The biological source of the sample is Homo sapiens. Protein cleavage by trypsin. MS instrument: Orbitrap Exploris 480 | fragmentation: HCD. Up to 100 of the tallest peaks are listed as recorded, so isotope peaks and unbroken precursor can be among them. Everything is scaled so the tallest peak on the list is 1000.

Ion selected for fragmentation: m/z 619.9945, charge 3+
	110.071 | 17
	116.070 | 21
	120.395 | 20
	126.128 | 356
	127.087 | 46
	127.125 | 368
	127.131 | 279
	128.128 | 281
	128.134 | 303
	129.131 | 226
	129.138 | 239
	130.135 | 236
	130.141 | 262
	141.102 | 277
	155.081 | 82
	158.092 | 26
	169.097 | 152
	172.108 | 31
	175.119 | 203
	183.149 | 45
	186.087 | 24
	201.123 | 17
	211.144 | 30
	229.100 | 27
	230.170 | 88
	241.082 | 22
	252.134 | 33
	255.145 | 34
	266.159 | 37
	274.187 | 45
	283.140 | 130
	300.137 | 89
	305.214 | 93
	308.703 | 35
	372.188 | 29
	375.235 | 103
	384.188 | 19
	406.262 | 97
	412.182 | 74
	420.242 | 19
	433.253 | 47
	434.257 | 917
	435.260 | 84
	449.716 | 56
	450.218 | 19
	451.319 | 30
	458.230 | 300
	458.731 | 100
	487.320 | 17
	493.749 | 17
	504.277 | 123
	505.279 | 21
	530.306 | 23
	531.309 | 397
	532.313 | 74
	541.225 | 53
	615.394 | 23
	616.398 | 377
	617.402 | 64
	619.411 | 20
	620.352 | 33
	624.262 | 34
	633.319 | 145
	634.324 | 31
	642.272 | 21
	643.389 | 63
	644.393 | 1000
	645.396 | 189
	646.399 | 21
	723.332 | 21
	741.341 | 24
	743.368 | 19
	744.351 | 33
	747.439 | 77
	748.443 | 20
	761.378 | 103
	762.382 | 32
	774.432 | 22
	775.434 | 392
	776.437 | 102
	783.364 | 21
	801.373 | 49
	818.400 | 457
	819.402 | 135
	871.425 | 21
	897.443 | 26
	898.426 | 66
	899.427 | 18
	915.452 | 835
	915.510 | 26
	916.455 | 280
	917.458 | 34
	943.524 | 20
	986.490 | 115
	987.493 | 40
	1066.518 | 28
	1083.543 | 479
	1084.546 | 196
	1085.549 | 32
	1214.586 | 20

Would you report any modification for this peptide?
Yes; a TMTpro tag on the N-terminus.

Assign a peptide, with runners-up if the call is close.
(tmtpro)-EPIMPAPGQEETVR (confidence 99%)

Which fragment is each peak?
- reporter ion, 126.128
- int. PG-28, 127.087
- reporter ion, 127.125
- reporter ion, 127.131
- reporter ion, 128.128
- reporter ion, 128.134
- reporter ion, 129.131
- reporter ion, 129.138
- reporter ion, 130.135
- reporter ion, 130.141
- int. PA-28, 141.102
- int. PG, 155.081
- y1-17, 158.092
- int. PA, 169.097
- y1, 175.119
- int. PI-28, 183.149
- int. GQ, 186.087
- int. TV, 201.123
- int. PI, 211.144
- int. MP, 229.100
- y2, 274.187
- int. PGQ, 283.140
- int. MPA, 300.137
- intact tag, 305.214
- y6-18^2, 372.188
- y3, 375.235
- a1, 406.262
- int. PGQE, 412.182
- b1, 434.257
- b1 iso1, 435.260
- y8-17^2, 449.716
- y8-17^2 iso1, 450.218
- y8^2, 458.230
- y8^2 iso1, 458.731
- y9^2, 493.749
- y4, 504.277
- y4 iso1, 505.279
- b2, 531.309
- b2 iso1, 532.313
- int. PGQEE, 541.225
- a3, 616.398
- a3 iso1, 617.402
- y5, 633.319
- y5 iso1, 634.324
- int. PGQEET, 642.272
- b3, 644.393
- b3 iso1, 645.396
- b3 iso2, 646.399
- y6-18, 743.368
- y6-17, 744.351
- a4, 747.439
- a4 iso1, 748.443
- y6, 761.378
- y6 iso1, 762.382
- b4, 775.434
- b4 iso1, 776.437
- y7-17, 801.373
- y7, 818.400
- y7 iso1, 819.402
- y8-18, 897.443
- y8-17, 898.426
- y8-17 iso1, 899.427
- y8, 915.452
- y8 iso1, 916.455
- y8 iso2, 917.458
- b6, 943.524
- y9, 986.490
- y9 iso1, 987.493
- y10-17, 1066.518
- y10, 1083.543
- y10 iso1, 1084.546
- y10 iso2, 1085.549
- y11, 1214.586

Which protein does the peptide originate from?
Lipoma-preferred partner (LPP, Q93052), residues 541 to 554.

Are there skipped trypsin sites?
Count: 0.

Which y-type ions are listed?
y1, y2, y3, y4, y5, y6, y7, y8, y9, y10 and y11.